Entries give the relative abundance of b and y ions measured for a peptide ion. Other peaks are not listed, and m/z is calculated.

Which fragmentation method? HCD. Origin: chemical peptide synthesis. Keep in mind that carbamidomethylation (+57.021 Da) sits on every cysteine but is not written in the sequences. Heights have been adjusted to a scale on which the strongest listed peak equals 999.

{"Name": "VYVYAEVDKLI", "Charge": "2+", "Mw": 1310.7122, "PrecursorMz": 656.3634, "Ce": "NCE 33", "mz_values": [1212.651, 1180.625, 1067.541, 1049.588, 950.519, 939.446, 824.419, 787.456, 725.350, 716.419, 596.308, 587.376, 525.271, 488.308, 475.763, 373.281, 362.207, 263.139, 245.186, 132.102], "intensity_values": [24, 25, 7, 107, 159, 14, 22, 126, 52, 61, 15, 56, 22, 83, 7, 93, 186, 999, 52, 70], "ann": ["y(10)", "b(10)", "b(9)", "y(9)", "y(8)", "b(8)", "b(7)", "y(7)", "b(6)", "y(6)", "b(5)", "y(5)", "b(4)", "y(4)", "y(8) 2+", "y(3)", "b(3)", "b(2)", "y(2)", "y(1)"]}

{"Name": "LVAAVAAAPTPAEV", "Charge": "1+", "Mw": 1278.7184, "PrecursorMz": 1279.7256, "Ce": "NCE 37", "mz_values": [613.319, 596.377, 525.340, 516.266, 454.302, 415.219, 355.234, 318.166, 284.197, 247.129, 213.160], "intensity_values": [56, 55, 181, 94, 147, 999, 616, 88, 578, 152, 270], "ann": ["y(6)", "b(7)", "b(6)", "y(5)", "b(5)", "y(4)", "b(4)", "y(3)", "b(3)", "y(2)", "b(2)"]}

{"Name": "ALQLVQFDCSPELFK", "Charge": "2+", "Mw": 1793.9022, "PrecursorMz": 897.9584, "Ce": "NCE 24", "mz_values": [1482.730, 1369.646, 1270.577, 1142.519, 995.450, 880.423, 805.898, 720.393, 653.398, 633.361, 525.340, 426.271, 313.187, 185.128, 147.113], "intensity_values": [253, 440, 999, 501, 341, 234, 163, 235, 157, 268, 288, 433, 444, 194, 244], "ann": ["y(12)", "y(11)", "y(10)", "y(9)", "y(8)", "y(7)", "y(13) 2+", "y(6)", "b(6)", "y(5)", "b(5)", "b(4)", "b(3)", "b(2)", "y(1)"]}

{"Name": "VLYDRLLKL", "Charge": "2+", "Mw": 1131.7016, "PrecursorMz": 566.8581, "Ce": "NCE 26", "mz_values": [920.556, 873.519, 760.435, 517.324, 501.311, 460.782, 260.197, 213.160, 132.102], "intensity_values": [999, 917, 127, 132, 133, 153, 232, 401, 91], "ann": ["y(7)", "b(7)", "b(6)", "y(8) 2+", "b(8) 2+", "y(7) 2+", "y(2)", "b(2)", "y(1)"]}

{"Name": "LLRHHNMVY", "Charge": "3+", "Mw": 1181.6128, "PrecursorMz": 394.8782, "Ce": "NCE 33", "mz_values": [902.478, 771.437, 657.394, 520.335, 451.743, 386.222, 383.277, 329.201, 281.150, 260.671, 227.175, 182.081], "intensity_values": [2, 22, 56, 120, 96, 999, 50, 140, 5, 1, 6, 185], "ann": ["b(7)", "b(6)", "b(5)", "b(4)", "b(7) 2+", "b(6) 2+", "b(3)", "b(5) 2+", "y(2)", "b(4) 2+", "b(2)", "y(1)"]}

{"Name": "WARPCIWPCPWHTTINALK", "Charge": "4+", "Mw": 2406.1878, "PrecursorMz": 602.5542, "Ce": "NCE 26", "mz_values": [1180.647, 970.472, 897.515, 812.409, 784.392, 760.456, 741.043, 719.369, 671.308, 670.843, 662.808, 590.827, 541.942, 485.739, 479.915, 449.261, 414.225, 392.700, 336.158, 260.197, 258.124, 147.113], "intensity_values": [94, 73, 52, 102, 377, 50, 177, 999, 123, 87, 8, 145, 40, 233, 108, 10, 10, 66, 50, 11, 9, 42], "ann": ["y(10)", "b(7)", "y(8)", "y(13) 2+", "b(6)", "y(7)", "y(18) 3+", "y(12) 2+", "b(5)", "y(11) 2+", "b(10) 2+", "y(10) 2+", "y(13) 3+", "b(7) 2+", "y(12) 3+", "y(8) 2+", "b(3)", "b(6) 2+", "b(5) 2+", "y(2)", "b(2)", "y(1)"]}

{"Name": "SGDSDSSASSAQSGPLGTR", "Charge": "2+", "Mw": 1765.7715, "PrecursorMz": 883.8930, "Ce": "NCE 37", "mz_values": [1420.666, 1305.639, 1218.607, 1131.575, 1060.538, 973.506, 886.474, 815.437, 707.248, 687.378, 636.211, 600.346, 549.179, 543.325, 462.147, 446.272, 347.120, 333.188, 276.167, 260.088, 175.119, 145.061], "intensity_values": [116, 344, 486, 653, 999, 584, 441, 401, 32, 594, 55, 508, 87, 277, 211, 33, 180, 352, 93, 548, 295, 244], "ann": ["y(15)", "y(14)", "y(13)", "y(12)", "y(11)", "y(10)", "y(9)", "y(8)", "b(8)", "y(7)", "b(7)", "y(6)", "b(6)", "y(5)", "b(5)", "y(4)", "b(4)", "y(3)", "y(2)", "b(3)", "y(1)", "b(2)"]}

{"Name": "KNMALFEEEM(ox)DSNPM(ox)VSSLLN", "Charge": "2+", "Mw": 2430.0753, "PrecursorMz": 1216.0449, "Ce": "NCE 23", "mz_values": [1555.640, 1150.018, 1093.476, 1092.503, 1036.934, 993.418, 990.492, 963.460, 949.902, 900.368, 876.450, 834.418, 705.375, 632.361, 558.307, 533.293, 446.261, 246.145], "intensity_values": [238, 983, 724, 101, 264, 531, 107, 102, 680, 211, 999, 164, 143, 74, 209, 239, 83, 99], "ann": ["b(13)", "b(20) 2+", "b(19) 2+", "b(9)", "b(18) 2+", "b(17) 2+", "y(9)", "b(8)", "b(16) 2+", "b(15) 2+", "y(8)", "b(7)", "b(6)", "y(6)", "b(5)", "y(5)", "y(4)", "y(2)"]}

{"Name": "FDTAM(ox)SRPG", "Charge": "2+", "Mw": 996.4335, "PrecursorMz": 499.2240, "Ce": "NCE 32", "mz_values": [850.372, 825.356, 735.345, 634.298, 582.223, 563.261, 416.225, 368.176, 364.150, 329.193, 317.652, 282.134, 263.103, 173.092], "intensity_values": [837, 57, 999, 720, 32, 976, 696, 74, 196, 80, 100, 59, 739, 388], "ann": ["y(8)", "b(7)", "y(7)", "y(6)", "b(5)", "y(5)", "y(4)", "y(7) 2+", "b(3)", "y(3)", "y(6) 2+", "y(5) 2+", "b(2)", "y(2)"]}

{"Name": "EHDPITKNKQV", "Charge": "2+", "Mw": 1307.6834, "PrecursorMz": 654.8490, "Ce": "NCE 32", "mz_values": [1042.589, 927.562, 717.425, 596.309, 382.136, 267.109, 246.145], "intensity_values": [367, 796, 276, 286, 999, 729, 172], "ann": ["y(9)", "y(8)", "y(6)", "b(10) 2+", "b(3)", "b(2)", "y(2)"]}